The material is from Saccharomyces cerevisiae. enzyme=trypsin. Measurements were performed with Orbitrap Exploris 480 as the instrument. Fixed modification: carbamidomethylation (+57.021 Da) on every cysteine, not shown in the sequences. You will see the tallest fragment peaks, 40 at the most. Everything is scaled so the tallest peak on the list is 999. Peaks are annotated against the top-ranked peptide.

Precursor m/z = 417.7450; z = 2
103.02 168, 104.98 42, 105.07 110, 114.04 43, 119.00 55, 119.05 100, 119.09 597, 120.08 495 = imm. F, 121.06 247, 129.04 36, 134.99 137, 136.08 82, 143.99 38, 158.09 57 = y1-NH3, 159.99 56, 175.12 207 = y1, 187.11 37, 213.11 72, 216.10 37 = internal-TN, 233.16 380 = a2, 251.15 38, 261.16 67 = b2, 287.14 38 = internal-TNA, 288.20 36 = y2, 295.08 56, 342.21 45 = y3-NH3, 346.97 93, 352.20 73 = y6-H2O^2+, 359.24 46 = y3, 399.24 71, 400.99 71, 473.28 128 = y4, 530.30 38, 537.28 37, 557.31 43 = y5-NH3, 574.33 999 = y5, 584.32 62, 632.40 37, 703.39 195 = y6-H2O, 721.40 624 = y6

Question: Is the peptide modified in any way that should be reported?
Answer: No, there is none to report.

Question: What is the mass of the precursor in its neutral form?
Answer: Take the m/z, subtract 1.00728, multiply what remains by 2, and you get 833.475 Da.

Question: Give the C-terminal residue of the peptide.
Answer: R, arginine.

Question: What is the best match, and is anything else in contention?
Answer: IFTNALR
Reliability: 99%
Close rivals: nothing close

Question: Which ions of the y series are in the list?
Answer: y1, y2, y3, y4, y5 and y6.

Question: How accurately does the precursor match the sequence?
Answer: Theory gives m/z 417.7452; the error is then -0.6 ppm.

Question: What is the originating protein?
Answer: Protein DIA2 (DIA2, Q08496), residues 37 to 43.

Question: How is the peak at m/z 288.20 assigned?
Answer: At m/z 288.20 the ion is y2, which denotes the last 2 residues (LR), charge 1+.